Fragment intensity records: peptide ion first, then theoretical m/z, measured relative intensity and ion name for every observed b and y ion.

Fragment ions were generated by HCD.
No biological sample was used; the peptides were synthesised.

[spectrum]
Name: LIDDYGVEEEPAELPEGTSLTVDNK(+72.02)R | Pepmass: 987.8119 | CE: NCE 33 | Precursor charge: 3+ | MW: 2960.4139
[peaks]
175.119 (11) (y1), 227.175 (5) (b2), 342.202 (3) (b3), 375.235 (6) (y2)
457.229 (5) (b4), 489.278 (43) (y3), 604.305 (33) (y4), 620.293 (6) (b5)
677.314 (4) (b6), 694.854 (35) (y12^2+), 703.373 (28) (y5), 751.396 (6) (y13^2+)
776.383 (15) (b7), 804.421 (62) (y6), 905.425 (9) (b8), 917.505 (27) (y7)
1004.537 (36) (y8), 1034.468 (8) (b9), 1105.585 (13) (y9), 1162.606 (44) (y10)
1163.510 (11) (b10), 1291.649 (20) (y11), 1331.600 (6) (b12), 1388.702 (100) (y12)
1460.643 (4) (b13), 1501.786 (8) (y13)

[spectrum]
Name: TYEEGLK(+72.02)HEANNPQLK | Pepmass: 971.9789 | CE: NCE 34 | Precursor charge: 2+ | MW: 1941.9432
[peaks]
147.113 (35) (y1), 260.197 (57) (y2), 265.118 (63) (b2), 394.161 (25) (b3)
485.308 (100) (y4), 599.351 (19) (y5), 784.431 (50) (y7), 913.474 (61) (y8)
1030.484 (29) (b8), 1050.533 (86) (y9), 1159.527 (36) (b9), 1250.649 (51) (y10)
1344.607 (22) (b11), 1420.754 (17) (y12), 1458.650 (75) (b12)

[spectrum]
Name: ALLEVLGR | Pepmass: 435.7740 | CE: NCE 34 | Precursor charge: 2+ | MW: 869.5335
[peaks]
175.119 (52) (y1), 185.128 (43) (b2), 232.140 (4) (y2), 298.213 (7) (b3)
345.224 (71) (y3), 573.336 (54) (y5), 686.420 (100) (y6)